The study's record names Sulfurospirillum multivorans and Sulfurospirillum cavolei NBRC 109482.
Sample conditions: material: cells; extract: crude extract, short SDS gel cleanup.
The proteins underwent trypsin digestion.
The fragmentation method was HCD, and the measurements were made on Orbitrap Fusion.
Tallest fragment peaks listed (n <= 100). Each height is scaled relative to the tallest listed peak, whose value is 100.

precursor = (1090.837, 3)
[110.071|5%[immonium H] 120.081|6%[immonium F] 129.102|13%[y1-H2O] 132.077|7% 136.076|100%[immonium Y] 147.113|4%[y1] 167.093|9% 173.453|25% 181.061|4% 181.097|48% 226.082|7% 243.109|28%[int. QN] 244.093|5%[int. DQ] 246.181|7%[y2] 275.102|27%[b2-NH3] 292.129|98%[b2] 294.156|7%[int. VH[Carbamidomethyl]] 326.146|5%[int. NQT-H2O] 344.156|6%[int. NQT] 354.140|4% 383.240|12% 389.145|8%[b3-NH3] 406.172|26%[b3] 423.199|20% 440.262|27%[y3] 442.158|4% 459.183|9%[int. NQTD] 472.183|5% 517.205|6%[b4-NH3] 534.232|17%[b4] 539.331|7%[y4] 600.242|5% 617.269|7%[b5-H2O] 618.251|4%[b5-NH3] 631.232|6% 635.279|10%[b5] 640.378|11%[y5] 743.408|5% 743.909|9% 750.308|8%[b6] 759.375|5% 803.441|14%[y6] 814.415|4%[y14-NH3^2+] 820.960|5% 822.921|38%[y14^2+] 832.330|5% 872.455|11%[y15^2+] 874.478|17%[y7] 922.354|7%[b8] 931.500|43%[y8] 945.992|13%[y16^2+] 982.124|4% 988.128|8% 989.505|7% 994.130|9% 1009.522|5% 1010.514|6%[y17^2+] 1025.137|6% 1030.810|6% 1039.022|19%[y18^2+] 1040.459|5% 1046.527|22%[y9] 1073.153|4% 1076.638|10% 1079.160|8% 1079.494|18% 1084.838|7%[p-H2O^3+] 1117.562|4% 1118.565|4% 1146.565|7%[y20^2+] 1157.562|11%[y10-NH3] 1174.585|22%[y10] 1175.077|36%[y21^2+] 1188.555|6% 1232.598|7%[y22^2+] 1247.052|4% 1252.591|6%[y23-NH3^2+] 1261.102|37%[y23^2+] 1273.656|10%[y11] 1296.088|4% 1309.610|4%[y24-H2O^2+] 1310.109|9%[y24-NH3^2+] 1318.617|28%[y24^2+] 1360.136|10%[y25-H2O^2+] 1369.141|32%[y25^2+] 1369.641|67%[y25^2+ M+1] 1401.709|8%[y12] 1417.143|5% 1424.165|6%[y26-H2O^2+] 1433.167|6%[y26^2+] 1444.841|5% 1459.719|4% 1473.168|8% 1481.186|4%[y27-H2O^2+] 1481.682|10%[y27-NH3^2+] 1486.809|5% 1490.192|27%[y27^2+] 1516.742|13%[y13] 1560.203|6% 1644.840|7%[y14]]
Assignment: YQNQTDGDGNTGEFVKDQVQDGAYTVH[Carbamidomethyl]VK (prob. 75%); else none of these (prob. 25%)